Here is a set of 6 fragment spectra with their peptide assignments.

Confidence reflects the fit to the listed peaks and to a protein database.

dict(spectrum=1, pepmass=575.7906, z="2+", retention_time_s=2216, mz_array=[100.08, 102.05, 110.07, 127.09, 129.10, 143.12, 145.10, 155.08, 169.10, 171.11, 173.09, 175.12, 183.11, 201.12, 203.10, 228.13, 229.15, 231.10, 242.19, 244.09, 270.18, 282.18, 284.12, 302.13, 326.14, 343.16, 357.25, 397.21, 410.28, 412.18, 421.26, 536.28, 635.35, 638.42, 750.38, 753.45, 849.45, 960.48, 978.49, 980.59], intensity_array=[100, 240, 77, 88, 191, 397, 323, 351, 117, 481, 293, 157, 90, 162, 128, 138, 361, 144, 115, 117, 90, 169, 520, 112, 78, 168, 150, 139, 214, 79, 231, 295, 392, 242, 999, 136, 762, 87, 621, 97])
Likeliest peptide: ATEVDVDFVR (prob. 99%)
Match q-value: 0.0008
Peak labels:
| m/z | ion |
|---|---|
| 102.05 | immonium E |
| 145.10 | a2 |
| 155.08 | b2-H2O |
| 173.09 | b2 |
| 175.12 | y1 |
| 203.10 | int TE-CO |
| 231.10 | int TE |
| 284.12 | b3-H2O |
| 302.13 | b3 |
| 421.26 | y3 |
| 536.28 | y4 |
| 635.35 | y5 |
| 750.38 | y6 |
| 849.45 | y7 |
| 960.48 | y8-H2O |
| 978.49 | y8 |

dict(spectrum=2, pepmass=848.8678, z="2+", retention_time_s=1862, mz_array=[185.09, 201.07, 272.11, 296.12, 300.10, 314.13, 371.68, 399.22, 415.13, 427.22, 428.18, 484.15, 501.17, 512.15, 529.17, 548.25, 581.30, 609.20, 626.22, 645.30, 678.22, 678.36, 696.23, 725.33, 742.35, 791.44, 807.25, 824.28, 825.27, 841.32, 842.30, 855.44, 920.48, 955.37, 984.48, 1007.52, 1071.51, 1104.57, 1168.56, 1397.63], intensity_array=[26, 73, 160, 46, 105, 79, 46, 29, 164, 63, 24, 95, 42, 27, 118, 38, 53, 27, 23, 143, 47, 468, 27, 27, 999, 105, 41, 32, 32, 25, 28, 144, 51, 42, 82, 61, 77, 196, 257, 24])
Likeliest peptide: C[+125.0477]ADNPSELPPPM[+15.9949]ER (prob. 90%)
Peak labels:
| m/z | ion |
|---|---|
| 185.09 | int PS |
| 201.07 | a1 |
| 272.11 | a2 |
| 296.12 | int PSE-H2O |
| 300.10 | b2 |
| 314.13 | int PSE |
| 415.13 | b3 |
| 427.22 | int PSEL |
| 428.18 | int NPSE |
| 501.17 | a4 |
| 512.15 | b4-NH3 |
| 529.17 | b4 |
| 548.25 | y4 |
| 581.30 | y5-CH4SO |
| 609.20 | b5-NH3 |
| 626.22 | b5 |
| 645.30 | y5 |
| 678.36 | y6-CH4SO |
| 696.23 | b6-NH3 |
| 725.33 | y6-NH3 |
| 742.35 | y6 |
| 791.44 | y7-CH4SO |
| 824.28 | b7-H2O |
| 825.27 | b7-NH3 |
| 842.30 | b7 |
| 855.44 | y7 |
| 920.48 | y8-CH4SO |
| 984.48 | y8 |
| 1071.51 | y9 |
| 1104.57 | y10-CH4SO |
| 1168.56 | y10 |
| 1397.63 | y12 |

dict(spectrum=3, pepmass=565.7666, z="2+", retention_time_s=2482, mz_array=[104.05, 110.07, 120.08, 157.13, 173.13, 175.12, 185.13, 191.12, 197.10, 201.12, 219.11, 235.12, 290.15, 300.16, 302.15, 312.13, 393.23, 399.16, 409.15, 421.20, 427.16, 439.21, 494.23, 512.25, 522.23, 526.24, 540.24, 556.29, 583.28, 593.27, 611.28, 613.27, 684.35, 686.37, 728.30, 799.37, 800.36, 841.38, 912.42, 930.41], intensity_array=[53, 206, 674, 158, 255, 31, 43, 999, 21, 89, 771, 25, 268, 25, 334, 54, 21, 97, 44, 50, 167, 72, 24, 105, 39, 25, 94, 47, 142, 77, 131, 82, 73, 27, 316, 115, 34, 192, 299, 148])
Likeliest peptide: AFAIDSSHPW (prob. 99%)
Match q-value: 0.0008
Peak labels:
| m/z | ion |
|---|---|
| 110.07 | immonium H |
| 120.08 | immonium F |
| 157.13 | int AI-CO |
| 185.13 | int AI |
| 191.12 | a2 |
| 219.11 | b2 |
| 235.12 | int HP |
| 290.15 | b3 |
| 300.16 | int AID |
| 302.15 | y2 |
| 312.13 | int SSH |
| 421.20 | y7 2+ |
| 427.16 | int DSSH |
| 439.21 | y3 |
| 526.24 | y4 |
| 613.27 | y5 |
| 728.30 | y6 |
| 841.38 | y7 |
| 912.42 | y8 |

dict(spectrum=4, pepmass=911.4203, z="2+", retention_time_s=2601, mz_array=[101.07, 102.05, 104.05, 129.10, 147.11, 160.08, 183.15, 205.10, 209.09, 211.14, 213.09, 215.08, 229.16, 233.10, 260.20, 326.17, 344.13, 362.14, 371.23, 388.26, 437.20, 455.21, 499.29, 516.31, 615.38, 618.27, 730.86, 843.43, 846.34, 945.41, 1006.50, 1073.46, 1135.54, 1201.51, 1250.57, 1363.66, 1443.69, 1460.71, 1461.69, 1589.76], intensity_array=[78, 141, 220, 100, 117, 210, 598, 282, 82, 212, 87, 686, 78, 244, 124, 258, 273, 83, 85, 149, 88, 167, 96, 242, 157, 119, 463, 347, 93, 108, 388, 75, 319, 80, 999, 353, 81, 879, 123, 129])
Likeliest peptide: MTEPIDEYC[+125.0477]VQQLK (prob. 90%)
Peak labels:
| m/z | ion |
|---|---|
| 101.07 | immonium Q |
| 102.05 | immonium E |
| 104.05 | immonium M |
| 129.10 | y1-H2O |
| 147.11 | y1 |
| 183.15 | int PI-CO |
| 205.10 | a2 |
| 211.14 | int PI |
| 215.08 | b2-H2O |
| 233.10 | b2 |
| 260.20 | y2 |
| 326.17 | int PID |
| 344.13 | b3-H2O |
| 362.14 | b3 |
| 371.23 | y3-NH3 |
| 388.26 | y3 |
| 455.21 | int EPID |
| 499.29 | y4-NH3 |
| 516.31 | y4 |
| 615.38 | y5 |
| 618.27 | int PIDEY |
| 730.86 | y11 2+ |
| 843.43 | y6 |
| 846.34 | int PIDEYC[+125.0477] |
| 1006.50 | y7 |
| 1135.54 | y8 |
| 1250.57 | y9 |
| 1363.66 | y10 |
| 1443.69 | y11-NH3 |
| 1460.71 | y11 |
| 1589.76 | y12 |

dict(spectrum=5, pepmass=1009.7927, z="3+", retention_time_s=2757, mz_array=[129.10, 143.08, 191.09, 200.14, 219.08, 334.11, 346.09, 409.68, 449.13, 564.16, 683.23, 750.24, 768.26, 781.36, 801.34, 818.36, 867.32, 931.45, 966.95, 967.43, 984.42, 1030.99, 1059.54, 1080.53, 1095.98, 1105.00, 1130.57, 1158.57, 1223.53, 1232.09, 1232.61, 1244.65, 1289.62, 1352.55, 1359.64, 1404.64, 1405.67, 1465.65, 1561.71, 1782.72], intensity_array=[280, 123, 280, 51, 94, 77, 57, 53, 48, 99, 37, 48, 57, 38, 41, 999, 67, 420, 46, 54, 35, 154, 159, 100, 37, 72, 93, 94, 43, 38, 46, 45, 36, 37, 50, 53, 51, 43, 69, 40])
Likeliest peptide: SMDDDFGVVKEEISDDNAKLPC[+125.0477]FNGR with an M+1 precursor (prob. 90%)
Peak labels:
| m/z | ion |
|---|---|
| 191.09 | a2 |
| 200.14 | int AK |
| 219.08 | b2 |
| 334.11 | b3 |
| 346.09 | int DDD |
| 409.68 | y6 2+ |
| 449.13 | b4 |
| 564.16 | b5 |
| 750.24 | b7-H2O |
| 768.26 | b7 |
| 781.36 | y13 2+ |
| 801.34 | y6-NH3 |
| 818.36 | y6 |
| 867.32 | b8 |
| 931.45 | y7 |
| 966.95 | y16 2+ |
| 984.42 | b18 2+ |
| 1030.99 | y17 2+ |
| 1059.54 | y8 |
| 1080.53 | y18 2+ |
| 1095.98 | b20-H2O 2+ |
| 1105.00 | b20 2+ |
| 1130.57 | y9 |
| 1158.57 | y20 2+ |
| 1223.53 | b11 |
| 1232.09 | y21 2+ |
| 1289.62 | y22 2+ |
| 1352.55 | b12 |
| 1359.64 | y11 |
| 1404.64 | y24 2+ |
| 1465.65 | b13 |
| 1561.71 | y13 |
| 1782.72 | b16 |

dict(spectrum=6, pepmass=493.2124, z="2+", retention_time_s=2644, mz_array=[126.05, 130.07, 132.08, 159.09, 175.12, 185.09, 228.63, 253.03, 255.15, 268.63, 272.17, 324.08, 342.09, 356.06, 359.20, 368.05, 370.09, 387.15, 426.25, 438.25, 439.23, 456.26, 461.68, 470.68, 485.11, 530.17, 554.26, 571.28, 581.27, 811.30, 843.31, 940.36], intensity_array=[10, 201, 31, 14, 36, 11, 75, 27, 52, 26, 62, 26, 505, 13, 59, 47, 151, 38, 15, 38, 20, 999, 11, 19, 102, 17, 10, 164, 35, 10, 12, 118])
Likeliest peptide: C[+125.0477]WDPSPR (prob. 90%)
Peak labels:
| m/z | ion |
|---|---|
| 159.09 | immonium W |
| 175.12 | y1 |
| 185.09 | int PS |
| 228.63 | y4 2+ |
| 255.15 | y2-NH3 |
| 272.17 | y2 |
| 359.20 | y3 |
| 387.15 | a2 |
| 438.25 | y4-H2O |
| 439.23 | y4-NH3 |
| 456.26 | y4 |
| 530.17 | b3 |
| 554.26 | y5-NH3 |
| 571.28 | y5 |
| 811.30 | b6 |

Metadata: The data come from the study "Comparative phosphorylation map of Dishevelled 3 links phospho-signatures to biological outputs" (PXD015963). Species of origin: Homo sapiens. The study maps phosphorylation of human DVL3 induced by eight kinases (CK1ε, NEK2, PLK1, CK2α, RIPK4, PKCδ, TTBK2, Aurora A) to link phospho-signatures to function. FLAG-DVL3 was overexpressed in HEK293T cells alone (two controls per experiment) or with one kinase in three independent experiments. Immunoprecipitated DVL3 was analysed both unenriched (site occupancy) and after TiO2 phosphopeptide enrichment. Enzyme used for proteolysis: trypsin. Fragmentation: HCD; instrument: LTQ Orbitrap Elite.